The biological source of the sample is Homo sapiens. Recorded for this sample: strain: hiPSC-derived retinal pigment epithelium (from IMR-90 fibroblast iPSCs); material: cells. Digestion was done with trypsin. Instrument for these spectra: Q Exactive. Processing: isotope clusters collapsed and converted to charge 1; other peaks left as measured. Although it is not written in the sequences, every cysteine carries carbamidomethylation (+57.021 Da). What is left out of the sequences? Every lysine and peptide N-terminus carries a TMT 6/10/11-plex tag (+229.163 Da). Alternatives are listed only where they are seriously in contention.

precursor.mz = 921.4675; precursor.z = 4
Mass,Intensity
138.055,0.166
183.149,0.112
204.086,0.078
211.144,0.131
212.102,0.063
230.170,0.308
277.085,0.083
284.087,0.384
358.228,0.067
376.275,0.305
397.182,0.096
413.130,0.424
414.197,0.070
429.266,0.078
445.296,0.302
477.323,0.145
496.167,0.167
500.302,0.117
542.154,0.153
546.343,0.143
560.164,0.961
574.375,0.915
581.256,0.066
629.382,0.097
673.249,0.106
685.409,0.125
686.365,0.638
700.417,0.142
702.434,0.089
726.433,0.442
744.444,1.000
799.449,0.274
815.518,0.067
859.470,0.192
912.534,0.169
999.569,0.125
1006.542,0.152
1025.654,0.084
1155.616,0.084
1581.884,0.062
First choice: GAAAADLLSSS[Phospho]PESQHGGTQSPGGGQPLLQPTK
Probability correct: 0.45
Also possible: GAAAADLLSSSPESQHGGTQS[Phospho]PGGGQPLLQPTK (0.25); GAAAADLLSS[Phospho]SPESQHGGTQSPGGGQPLLQPTK (0.10); GAAAADLLSSSPES[Phospho]QHGGTQSPGGGQPLLQPTK (0.05)
Positional isomers that this scan does not fully resolve.
From protein: Tyrosine-protein phosphatase non-receptor type 23 (PTPN23, Q9H3S7)
Taxon: Homo sapiens
Observed mass: 3681.841 Da
Peaks accounted for for the first candidate: 574.38 [y(3)] | 686.37 [b(6)] | 230.17 [intact tag] | 376.28 [y(1)] | 799.45 [b(7)] | 912.53 [b(8)] | 477.32 [y(2)] | 685.41 [y(4)-NH3] | 999.57 [b(9)] | 500.30 [b(4)] | 397.18 [internal PGGGQ] | 702.43 [y(4)] | 1155.62 [b(11)-H3PO4] | 1025.65 [y(7)] | 429.27 [b(3)] | 414.20 [internal TQSP] | 358.23 [b(2)] | 815.52 [y(5)] | 212.10 [internal PGG]